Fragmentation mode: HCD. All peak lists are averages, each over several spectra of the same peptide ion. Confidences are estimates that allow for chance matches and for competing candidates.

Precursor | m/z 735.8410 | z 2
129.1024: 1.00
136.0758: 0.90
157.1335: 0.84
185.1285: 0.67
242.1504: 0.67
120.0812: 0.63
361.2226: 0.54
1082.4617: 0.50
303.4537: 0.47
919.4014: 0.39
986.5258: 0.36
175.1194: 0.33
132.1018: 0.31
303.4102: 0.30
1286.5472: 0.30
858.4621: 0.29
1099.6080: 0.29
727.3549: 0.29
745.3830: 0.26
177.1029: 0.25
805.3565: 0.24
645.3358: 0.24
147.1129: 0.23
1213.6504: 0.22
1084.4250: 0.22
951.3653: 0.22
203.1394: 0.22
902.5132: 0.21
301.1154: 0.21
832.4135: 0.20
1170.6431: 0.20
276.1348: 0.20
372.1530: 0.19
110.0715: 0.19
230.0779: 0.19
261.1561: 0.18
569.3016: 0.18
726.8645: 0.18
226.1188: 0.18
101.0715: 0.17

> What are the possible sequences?
* LAGFYNDDDKEAL, probability 99%

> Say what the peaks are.
imm F = 120.0812 | y1 = 132.1018 | imm Y = 136.0758 | a2 = 157.1335 | b2 = 185.1285 | y2 = 203.1394 | internal ND = 230.0779 | b3 = 242.1504 | internal AGF = 276.1348 | y7 = 805.3565 | y8 = 919.4014 | y9 = 1082.4617 | y11 = 1286.5472

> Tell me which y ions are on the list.
y1, y2, y7, y8, y9 and y11.

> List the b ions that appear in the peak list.
b2 and b3.